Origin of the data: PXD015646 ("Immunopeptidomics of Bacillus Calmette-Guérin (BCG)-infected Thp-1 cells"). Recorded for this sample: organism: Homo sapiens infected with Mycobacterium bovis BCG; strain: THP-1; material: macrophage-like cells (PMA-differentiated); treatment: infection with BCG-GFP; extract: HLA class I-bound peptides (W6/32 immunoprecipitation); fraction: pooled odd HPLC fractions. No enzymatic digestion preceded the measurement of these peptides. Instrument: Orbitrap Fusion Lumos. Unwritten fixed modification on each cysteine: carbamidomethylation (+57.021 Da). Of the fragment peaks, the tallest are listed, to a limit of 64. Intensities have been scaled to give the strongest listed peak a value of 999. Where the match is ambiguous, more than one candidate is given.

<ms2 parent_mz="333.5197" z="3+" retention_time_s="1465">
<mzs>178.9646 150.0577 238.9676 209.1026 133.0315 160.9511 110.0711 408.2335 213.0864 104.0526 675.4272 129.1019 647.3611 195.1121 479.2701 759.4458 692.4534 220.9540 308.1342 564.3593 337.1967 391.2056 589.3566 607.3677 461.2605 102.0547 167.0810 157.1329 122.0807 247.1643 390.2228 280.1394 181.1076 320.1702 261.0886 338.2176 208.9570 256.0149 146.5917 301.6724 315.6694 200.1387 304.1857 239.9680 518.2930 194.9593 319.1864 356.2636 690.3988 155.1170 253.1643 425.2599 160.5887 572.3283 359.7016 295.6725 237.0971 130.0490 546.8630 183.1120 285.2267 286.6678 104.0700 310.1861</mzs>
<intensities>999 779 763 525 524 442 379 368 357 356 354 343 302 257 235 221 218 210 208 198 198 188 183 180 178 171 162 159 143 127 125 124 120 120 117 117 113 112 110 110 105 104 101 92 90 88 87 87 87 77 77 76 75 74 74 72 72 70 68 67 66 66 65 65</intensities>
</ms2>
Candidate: KAHAKAIEM
ID confidence: 99%
Modifications: none
Theoretical neutral mass: 997.5379 Da
Precursor mass error: -0.6 ppm
Bonds covered: 5 of 8
Source protein: Dynactin subunit 1 (DCTN1, Q14203)
Position in protein: 563-571
Stretches of unproven order: K1-A2, K5-A6, I7-E8
Annotated peaks: E immonium = 102.0547, M immonium = 104.0526, H immonium = 110.0711, y1 = 150.0577, b3-NH3++ = 160.5887, b2-NH3 = 183.1120, b2 = 200.1387, y2-H2O = 261.0886, int AHA = 280.1394, b6-NH3++ = 295.6725, b6++ = 304.1857, b3-H2O = 319.1864, b3-NH3 = 320.1702, b3 = 337.1967, b4-H2O = 390.2228, b4-NH3 = 391.2056, b4 = 408.2335, b6-H2O = 589.3566, b6 = 607.3677